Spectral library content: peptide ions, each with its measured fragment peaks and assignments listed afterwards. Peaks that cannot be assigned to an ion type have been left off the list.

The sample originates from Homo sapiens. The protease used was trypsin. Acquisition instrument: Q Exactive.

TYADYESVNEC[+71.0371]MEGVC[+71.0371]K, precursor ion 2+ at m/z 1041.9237
72.081	26	Imm-V
74.060	19	a1
84.045	20	Imm-E-H2O
84.081	40	Imm-K-NH3
102.055	14	Imm-E
129.102	37	y1-H2O
130.086	39	y1-NH3
136.075	349	Imm-Y
147.112	69	y1
187.071	23	AD internal
207.112	14	YA-CO internal
235.107	25	YA internal
237.123	999	a2
247.107	25	b2-H2O
251.102	73	DY-CO internal
265.117	609	b2
279.097	57	DY internal
293.112	92	YE internal
303.147	23	y2-H2O
304.128	35	y2-NH3
318.143	20	b3-H2O
321.158	409	y2
336.154	121	b3
350.133	158	YAD internal
362.133	37	YES-H2O internal
380.145	38	YES internal
408.139	34	DYE internal
418.137	16	NEC[+71.0371] internal
420.228	29	y3
433.166	57	b4-H2O
451.180	193	b4
477.247	194	y4
479.176	23	ADYE internal
569.225	19	y9-NH3^2
586.248	28	a5
588.279	25	y5-H2O
596.234	29	b5-H2O
606.288	70	y5
614.245	32	b5
725.278	10	b6-H2O
737.326	32	y6
Confidence: very strong, 99%

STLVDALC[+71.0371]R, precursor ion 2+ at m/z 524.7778
72.081	201	Imm-V
74.060	51	Imm-T
86.097	999	Imm-L/I
161.091	28	a2
171.076	47	b2-H2O
175.118	81	y1
189.087	42	b2
284.161	77	b3-H2O
648.311	128	y5
747.376	54	y6
Confidence: very strong, 98%

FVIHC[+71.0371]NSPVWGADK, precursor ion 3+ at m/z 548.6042
60.045	84	Imm-S
70.065	741	Imm-P
72.081	490	Imm-V
84.081	155	Imm-K-NH3
86.097	558	Imm-L/I
110.071	216	Imm-H
120.081	999	Imm-F
129.102	527	y1-H2O
130.086	100	y1-NH3
147.112	197	y1
159.091	321	Imm-W
169.133	289	PV-CO internal
185.164	100	VI-CO internal
197.128	77	PV internal
213.159	50	VI internal
219.148	523	a2
223.154	45	IH-CO internal
244.110	39	WG internal
247.143	144	b2
251.150	160	IH internal
262.139	149	y2
333.176	74	y3
390.197	350	y4
430.170	58	WGAD internal
559.252	181	y5-NH3
576.276	470	y5
675.341	81	y6
772.392	215	y7
854.396	110	b7-H2O
872.407	118	b7
1284.576	74	y11
Confidence: very strong, 99%

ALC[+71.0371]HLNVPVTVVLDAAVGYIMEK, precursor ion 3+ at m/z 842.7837
70.066	242	Imm-P
72.081	594	Imm-V
74.060	155	y1^2
84.045	72	Imm-E-H2O
84.081	42	Imm-K-NH3
86.097	999	Imm-L/I
102.055	40	Imm-E
104.053	47	Imm-M
129.102	87	y1-H2O
130.086	43	y1-NH3
136.076	81	Imm-Y
147.113	122	y1
169.133	60	VP-CO internal
173.129	34	VT-CO internal
185.129	33	b2
185.164	63	VL-CO internal
197.128	73	VP internal
201.124	99	VT internal
213.160	43	VL internal
228.133	40	LN internal
229.118	47	LD internal
242.150	157	AAV internal
258.145	51	y2-H2O
276.156	63	y2
280.165	215	PVT-H2O internal
298.176	54	PVT internal
328.187	35	VLD internal
407.195	119	y3
520.278	42	y4
551.796	28	b10-NH3^2
740.362	110	y6
822.429	123	b7
839.427	29	y7
919.477	61	b8
1101.586	267	b10-H2O
1119.600	152	b10
1200.654	235	b11-H2O
1218.661	127	b11
1317.727	52	b12
Confidence: very strong, 99%